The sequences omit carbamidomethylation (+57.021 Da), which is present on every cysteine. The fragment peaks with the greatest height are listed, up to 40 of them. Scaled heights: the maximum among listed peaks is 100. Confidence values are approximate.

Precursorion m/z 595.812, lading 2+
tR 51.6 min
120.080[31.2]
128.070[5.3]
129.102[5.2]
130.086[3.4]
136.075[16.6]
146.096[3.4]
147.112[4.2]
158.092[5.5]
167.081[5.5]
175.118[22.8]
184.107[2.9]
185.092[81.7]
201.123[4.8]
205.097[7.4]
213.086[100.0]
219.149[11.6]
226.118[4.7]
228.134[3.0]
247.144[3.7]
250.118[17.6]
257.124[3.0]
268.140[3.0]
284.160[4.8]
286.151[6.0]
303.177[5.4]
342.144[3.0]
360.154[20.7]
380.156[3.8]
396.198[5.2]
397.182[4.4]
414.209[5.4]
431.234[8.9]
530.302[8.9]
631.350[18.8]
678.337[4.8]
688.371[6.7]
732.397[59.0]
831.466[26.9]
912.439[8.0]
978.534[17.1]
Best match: [+26.0157]-GEFVTTVQQR
ID confidence: 80%
Lower-ranked matches: none
Observed mass: 1189.609 Da
Fragment annotation:
mz,ion
213.086,b2
185.092,a2
732.397,y6
120.080,F immonium
831.466,y7
175.118,y1
360.154,b3
631.350,y5
978.534,y8
219.149,internal FV-CO
530.302,y4
431.234,y3
286.151,y2-NH3
158.092,y1-NH3
303.177,y2
414.209,y3-NH3
201.123,internal VT
247.144,internal FV
257.124,internal QQ
228.134,internal VQ
342.144,b3-H2O

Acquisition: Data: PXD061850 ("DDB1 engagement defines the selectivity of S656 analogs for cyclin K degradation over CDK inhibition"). Source species: Homo sapiens. Sample conditions: strain: OCI-AML5; material: cells. The sample was digested using trypsin. The measurements used Q Exactive HF as the mass spectrometer and HCD for fragmentation.